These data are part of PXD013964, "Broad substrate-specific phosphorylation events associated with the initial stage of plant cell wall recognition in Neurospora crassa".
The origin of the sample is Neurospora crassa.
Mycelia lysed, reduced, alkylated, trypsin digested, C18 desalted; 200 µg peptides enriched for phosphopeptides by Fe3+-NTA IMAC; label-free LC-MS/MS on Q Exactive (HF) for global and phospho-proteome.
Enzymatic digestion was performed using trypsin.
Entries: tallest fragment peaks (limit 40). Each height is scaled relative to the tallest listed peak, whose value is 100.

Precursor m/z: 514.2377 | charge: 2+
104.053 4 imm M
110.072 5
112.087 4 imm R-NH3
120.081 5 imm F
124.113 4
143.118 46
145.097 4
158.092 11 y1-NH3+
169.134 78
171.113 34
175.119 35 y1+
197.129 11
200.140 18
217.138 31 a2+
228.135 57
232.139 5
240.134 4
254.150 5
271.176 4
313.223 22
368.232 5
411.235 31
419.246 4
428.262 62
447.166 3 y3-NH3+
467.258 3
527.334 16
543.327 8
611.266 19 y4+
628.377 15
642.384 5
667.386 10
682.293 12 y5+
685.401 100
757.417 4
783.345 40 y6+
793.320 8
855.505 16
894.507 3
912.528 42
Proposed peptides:
- LMTAFC[+57.0215]ER	high
Chemical formula: C43H70N12O13S2
Calculated mass: 1026.4627 Da
Bonds covered: 4 of 7
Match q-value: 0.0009
Protein: SMT3 (NCU09813, V5IRJ6)
Protein positions: 48-55
Neutral mass: 1026.461 Da
Order not shown by the fragments: L1-M2, F5-E7